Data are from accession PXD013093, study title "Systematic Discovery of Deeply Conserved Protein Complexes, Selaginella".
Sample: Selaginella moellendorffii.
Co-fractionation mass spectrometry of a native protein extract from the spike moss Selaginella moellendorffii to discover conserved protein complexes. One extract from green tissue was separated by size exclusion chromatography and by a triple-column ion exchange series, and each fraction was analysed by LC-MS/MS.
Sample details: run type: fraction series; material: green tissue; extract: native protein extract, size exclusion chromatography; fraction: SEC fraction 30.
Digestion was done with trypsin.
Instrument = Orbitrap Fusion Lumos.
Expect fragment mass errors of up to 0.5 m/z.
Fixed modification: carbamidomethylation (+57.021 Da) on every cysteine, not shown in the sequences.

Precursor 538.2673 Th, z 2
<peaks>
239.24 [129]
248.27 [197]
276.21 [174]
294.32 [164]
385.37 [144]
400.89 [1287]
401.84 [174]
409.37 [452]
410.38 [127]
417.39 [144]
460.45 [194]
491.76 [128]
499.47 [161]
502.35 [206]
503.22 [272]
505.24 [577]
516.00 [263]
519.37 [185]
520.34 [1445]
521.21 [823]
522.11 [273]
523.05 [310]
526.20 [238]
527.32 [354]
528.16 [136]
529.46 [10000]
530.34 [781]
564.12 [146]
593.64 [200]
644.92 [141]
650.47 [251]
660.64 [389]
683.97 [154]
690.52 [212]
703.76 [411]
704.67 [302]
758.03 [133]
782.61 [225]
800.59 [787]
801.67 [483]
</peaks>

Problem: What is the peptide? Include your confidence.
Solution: QFPFFDFK 90%

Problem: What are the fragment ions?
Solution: y6++ at 400.89 | y3 at 409.37 | y3 13C at 410.38 | b4-H2O at 502.35 | b4 at 520.34 | precursor-H2O++ at 529.46 | b5-NH3 at 650.47 | y6 at 800.59 | y6 13C at 801.67

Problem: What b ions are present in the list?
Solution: b4.

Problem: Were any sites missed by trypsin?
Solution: No missed sites.

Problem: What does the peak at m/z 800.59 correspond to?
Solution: m/z 800.59 is due to y6, that is, the last 6 residues (PFFDFK), charge 1+.

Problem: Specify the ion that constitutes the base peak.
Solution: The identity of the m/z 529.46 peak is precursor-H2O++: the whole peptide after loss of water.